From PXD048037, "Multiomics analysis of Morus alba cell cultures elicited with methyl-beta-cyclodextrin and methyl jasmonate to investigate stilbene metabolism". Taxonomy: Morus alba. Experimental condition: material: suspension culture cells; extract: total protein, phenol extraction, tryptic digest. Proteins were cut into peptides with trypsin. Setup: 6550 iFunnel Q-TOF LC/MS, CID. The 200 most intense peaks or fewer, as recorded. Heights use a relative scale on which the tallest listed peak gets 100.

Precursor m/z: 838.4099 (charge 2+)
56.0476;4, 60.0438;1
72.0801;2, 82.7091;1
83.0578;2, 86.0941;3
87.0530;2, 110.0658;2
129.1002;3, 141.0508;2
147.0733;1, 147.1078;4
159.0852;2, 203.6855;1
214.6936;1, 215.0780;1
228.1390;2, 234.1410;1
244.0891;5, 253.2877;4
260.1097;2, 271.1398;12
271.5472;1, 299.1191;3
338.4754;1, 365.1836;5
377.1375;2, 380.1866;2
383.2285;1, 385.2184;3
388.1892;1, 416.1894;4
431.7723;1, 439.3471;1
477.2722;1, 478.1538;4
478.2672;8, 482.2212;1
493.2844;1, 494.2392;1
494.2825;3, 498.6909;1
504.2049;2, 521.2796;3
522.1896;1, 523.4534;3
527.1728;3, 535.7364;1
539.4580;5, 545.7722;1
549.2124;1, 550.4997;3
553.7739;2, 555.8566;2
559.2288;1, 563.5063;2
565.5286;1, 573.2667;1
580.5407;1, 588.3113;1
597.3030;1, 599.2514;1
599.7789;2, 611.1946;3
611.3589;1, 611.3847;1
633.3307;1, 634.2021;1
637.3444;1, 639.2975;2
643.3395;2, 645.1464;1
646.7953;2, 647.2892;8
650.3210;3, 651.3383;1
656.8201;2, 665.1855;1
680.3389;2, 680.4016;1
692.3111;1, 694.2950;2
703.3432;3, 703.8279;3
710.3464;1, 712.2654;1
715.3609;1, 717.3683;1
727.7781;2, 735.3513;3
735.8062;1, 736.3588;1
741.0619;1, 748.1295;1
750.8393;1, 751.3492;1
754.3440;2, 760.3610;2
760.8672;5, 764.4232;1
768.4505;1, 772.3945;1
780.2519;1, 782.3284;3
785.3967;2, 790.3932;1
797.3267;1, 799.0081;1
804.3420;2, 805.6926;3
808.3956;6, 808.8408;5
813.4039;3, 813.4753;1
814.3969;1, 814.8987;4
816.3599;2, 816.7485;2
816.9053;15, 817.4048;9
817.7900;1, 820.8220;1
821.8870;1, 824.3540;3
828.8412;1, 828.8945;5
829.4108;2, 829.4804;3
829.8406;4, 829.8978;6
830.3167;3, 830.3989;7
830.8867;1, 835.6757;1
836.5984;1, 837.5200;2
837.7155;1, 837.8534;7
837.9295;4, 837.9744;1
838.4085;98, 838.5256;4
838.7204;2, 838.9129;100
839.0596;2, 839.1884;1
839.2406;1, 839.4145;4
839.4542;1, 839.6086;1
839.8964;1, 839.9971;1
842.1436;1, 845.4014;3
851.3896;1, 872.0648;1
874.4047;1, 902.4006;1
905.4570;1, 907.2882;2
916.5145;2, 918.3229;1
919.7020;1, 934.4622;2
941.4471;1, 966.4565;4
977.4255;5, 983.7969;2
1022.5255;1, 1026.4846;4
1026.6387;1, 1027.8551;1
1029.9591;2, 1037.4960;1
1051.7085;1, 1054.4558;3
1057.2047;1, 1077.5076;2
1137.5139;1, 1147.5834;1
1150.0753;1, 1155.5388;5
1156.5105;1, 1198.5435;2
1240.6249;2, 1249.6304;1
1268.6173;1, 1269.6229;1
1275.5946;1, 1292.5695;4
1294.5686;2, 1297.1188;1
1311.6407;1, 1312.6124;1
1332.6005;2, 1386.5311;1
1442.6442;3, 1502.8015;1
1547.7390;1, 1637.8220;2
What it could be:
* [Carbamyl]-LNIHEYQGAELMSK 70%
Interpreted peaks: immonium S (60.0438), immonium L/I (86.0941), a1+ (129.1002), y2+ (234.1410), b2+ (271.1398), y3+ (365.1836), y4+ (478.2672), a4+ (493.2844), b4+ (521.2796), b10++ (599.7789), y11++ (646.7953), b5+ (650.3210), y12++ (703.3432), y7-H2O+ (717.3683), y13++ (760.3610), b6+ (813.4039), p-H2O++ (829.4108), p-NH3++ (829.8978), p-NH3++ isotope (830.3989), p++ (838.4085), p++ isotope (838.9129), y8-H2O+ (845.4014), b7+ (941.4471), y9+ (1026.4846), y10-H2O+ (1137.5139), y10+ (1155.5388), b10+ (1198.5435), y11+ (1292.5695), b11+ (1311.6407), b12+ (1442.6442)